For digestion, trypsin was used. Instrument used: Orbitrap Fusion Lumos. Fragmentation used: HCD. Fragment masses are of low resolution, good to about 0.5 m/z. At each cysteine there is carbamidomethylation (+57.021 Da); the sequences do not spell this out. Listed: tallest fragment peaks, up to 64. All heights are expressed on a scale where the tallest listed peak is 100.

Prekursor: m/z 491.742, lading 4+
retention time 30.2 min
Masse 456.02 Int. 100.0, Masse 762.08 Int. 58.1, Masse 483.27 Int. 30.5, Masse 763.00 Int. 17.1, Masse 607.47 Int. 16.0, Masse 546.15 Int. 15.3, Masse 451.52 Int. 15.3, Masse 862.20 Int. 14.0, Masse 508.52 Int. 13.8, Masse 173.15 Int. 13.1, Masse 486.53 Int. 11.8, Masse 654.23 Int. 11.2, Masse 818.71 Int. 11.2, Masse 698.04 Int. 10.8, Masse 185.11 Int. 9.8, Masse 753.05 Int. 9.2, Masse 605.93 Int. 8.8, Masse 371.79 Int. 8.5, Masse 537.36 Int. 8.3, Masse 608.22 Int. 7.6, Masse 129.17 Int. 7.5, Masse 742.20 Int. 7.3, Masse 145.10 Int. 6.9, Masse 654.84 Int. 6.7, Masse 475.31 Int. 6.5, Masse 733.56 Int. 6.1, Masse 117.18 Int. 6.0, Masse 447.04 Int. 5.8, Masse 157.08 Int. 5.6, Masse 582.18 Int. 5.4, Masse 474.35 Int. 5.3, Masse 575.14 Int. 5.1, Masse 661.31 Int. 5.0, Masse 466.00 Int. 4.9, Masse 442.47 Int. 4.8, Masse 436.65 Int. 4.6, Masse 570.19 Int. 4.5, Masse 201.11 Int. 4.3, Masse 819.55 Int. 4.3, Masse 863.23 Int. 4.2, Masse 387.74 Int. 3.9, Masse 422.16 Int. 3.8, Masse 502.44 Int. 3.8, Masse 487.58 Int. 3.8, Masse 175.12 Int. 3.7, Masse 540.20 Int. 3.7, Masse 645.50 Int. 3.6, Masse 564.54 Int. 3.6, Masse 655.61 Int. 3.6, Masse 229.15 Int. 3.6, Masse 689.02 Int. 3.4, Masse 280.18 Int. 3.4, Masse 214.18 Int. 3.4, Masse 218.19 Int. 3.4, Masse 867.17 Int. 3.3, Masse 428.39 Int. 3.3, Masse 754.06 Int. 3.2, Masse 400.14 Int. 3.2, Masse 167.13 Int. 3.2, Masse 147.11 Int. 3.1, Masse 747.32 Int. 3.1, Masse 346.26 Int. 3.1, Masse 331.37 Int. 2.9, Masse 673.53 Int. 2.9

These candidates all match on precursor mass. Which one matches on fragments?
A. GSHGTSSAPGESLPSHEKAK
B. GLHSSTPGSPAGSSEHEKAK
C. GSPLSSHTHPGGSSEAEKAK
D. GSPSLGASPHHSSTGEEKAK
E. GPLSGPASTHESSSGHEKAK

D fits best.

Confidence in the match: 99%
Fragment ions:
- 762.08: y15++
- 483.27: y14-H2O+++
- 607.47: y18+++
- 546.15: y16+++
- 862.20: y17++
- 508.52: y15+++
- 654.23: y12++
- 818.71: y16++
- 698.04: y13++
- 753.05: y15-H2O++
- 605.93: y11++
- 537.36: y10++
- 129.17: y1-H2O+
- 145.10: b2+
- 475.31: y4+
- 733.56: y14++
- 661.31: y6+
- 570.19: b7+
- 214.18: a3+
- 218.19: y2+
- 147.11: y1+
- 346.26: y3+